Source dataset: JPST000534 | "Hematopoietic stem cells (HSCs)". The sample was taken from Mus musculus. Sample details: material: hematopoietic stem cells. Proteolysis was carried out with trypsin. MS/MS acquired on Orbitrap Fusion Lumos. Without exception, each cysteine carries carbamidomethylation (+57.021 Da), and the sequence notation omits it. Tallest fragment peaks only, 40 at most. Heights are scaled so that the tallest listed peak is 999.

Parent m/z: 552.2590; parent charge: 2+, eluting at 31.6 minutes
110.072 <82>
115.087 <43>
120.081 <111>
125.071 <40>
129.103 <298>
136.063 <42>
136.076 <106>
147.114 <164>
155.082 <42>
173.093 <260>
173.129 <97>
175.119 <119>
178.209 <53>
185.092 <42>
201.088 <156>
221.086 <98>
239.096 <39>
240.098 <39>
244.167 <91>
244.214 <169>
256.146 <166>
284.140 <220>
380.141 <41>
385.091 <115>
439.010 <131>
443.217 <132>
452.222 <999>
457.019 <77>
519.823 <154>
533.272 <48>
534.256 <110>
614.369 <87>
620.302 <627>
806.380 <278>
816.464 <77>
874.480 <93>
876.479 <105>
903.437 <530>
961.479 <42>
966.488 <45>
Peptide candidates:
* AEPWSQTER, 99%
PTMs: none
Formula: C47H70N14O17
Mass error: -0.8 ppm
Intensity explained: 57%
Bond coverage: 5 of 8
Protein: Hemogen (Hemgn, Q9ERZ0)
Position in protein: 86-94
Residues the ladder does not order: A1-E2, Q6-E8
Identified fragments:
175.12: y1 +R
533.27: y4 +QTE
620.30: y5 +S
806.38: y6 +W
903.44: y7 +P
452.22: y7++
201.09: b2 +AE
443.22: y7-H2O++
173.09: a2
256.15: int PW-CO
284.14: int PW